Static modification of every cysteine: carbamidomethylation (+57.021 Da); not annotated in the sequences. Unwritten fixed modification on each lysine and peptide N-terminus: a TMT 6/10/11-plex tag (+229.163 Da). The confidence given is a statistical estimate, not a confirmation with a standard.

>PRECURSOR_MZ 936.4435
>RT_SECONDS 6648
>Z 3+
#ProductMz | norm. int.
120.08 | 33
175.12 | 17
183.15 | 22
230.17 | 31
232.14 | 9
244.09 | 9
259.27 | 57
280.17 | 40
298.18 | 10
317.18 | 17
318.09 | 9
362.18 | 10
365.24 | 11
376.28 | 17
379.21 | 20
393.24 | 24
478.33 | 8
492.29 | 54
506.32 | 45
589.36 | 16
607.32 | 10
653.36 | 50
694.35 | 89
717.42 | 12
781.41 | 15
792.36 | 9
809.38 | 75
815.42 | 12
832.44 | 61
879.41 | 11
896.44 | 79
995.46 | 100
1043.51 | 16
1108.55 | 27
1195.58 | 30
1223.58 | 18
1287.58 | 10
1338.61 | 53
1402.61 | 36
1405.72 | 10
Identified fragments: F immonium = 120.08, y1 = 175.12, whole tag = 230.17, y2 = 232.14, int. QD = 244.09, int. PLS-H2O = 280.17, int. PLS = 298.18, int. N(deam)SD = 318.09, y3-NH3 = 362.18, a1 = 365.24, y3 = 379.21, b1 = 393.24, a2 = 478.33, y4 = 492.29, b2 = 506.32, b3-CH4SO = 589.36, y5 = 607.32, b3 = 653.36, y6 = 694.35, b4-CH4SO = 717.42, b4 = 781.41, y7-NH3 = 792.36, y7 = 809.38, b5-CH4SO = 832.44, b5-NH3 = 879.41, b5 = 896.44, y8 = 995.46, b6 = 1043.51, y9 = 1108.55, y10 = 1195.58, b8-CH4SO = 1223.58, b8 = 1287.58, b9-CH4SO = 1338.61, b9 = 1402.61, y12 = 1405.72
Peptide: YLM(ox)QDFEDDPLSIWN(deam)SDIFGR
Chance of being right: 99%
Modifications: oxidation on M3 and deamidation on N15 | Theoretical neutral mass: 2806.2999 Da | Precursor error: +3.1 ppm | Matched intensity: 89% | Backbone bonds with an ion: 18 of 20 | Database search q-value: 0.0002 | Protein: Stage IV sporulation protein A (spoIVA, P35149) | Taxon: Bacillus subtilis | Order not fixed by the main ion series: E7-D8, P10-L11

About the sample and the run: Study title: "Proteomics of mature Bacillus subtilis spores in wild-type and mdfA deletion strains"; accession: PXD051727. Species: Bacillus subtilis PY79. Experimental condition: strain: PY79; material: mature spores; extract: high pH reversed-phase peptide fraction; fraction: 3. Proteolysis: trypsin. Run on Orbitrap Fusion.